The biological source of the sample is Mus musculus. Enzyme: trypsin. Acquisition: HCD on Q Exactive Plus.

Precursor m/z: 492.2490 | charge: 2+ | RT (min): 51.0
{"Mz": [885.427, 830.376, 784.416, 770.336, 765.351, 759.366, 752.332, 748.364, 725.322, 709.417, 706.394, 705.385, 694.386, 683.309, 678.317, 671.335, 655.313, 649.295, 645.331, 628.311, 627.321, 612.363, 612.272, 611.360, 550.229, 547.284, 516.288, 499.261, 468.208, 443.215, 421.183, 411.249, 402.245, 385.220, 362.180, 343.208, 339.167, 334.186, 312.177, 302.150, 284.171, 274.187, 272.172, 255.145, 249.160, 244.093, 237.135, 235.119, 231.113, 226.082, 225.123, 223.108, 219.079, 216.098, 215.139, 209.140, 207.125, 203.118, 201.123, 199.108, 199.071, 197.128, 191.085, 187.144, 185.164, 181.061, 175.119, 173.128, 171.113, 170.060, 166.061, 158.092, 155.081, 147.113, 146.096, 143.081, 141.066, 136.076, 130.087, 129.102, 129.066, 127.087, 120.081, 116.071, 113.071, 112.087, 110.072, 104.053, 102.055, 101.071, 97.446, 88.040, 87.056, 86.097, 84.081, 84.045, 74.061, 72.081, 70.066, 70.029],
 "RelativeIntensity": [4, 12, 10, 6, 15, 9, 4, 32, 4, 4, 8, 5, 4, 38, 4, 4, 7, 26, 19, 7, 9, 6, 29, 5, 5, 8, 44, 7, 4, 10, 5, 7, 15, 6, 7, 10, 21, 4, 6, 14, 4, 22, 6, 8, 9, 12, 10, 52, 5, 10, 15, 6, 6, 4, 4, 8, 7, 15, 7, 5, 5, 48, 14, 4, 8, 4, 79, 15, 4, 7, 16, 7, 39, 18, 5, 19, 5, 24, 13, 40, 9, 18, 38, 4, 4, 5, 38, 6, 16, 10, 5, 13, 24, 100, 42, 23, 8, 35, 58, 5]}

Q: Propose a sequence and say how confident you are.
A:
#1 [Gln->pyro-Glu]-QLNENQVR	secure, 99%

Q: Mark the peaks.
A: 86.097 imm. L/I | 175.119 y1 | 197.128 a2 | 516.288 y4 | 72.081 imm. V | 87.056 imm. N | 84.045 a1 | 274.187 y2 | 339.167 b3 | 645.331 y5 | 102.055 imm. E | 402.245 y3 | 225.123 b2 | 101.071 imm. Q | 627.321 y5-H2O | 759.366 y6 | 158.092 y1-NH3 | 499.261 y4-NH3 | 385.220 y3-NH3 | 112.087 imm. R-NH3 | 468.208 b4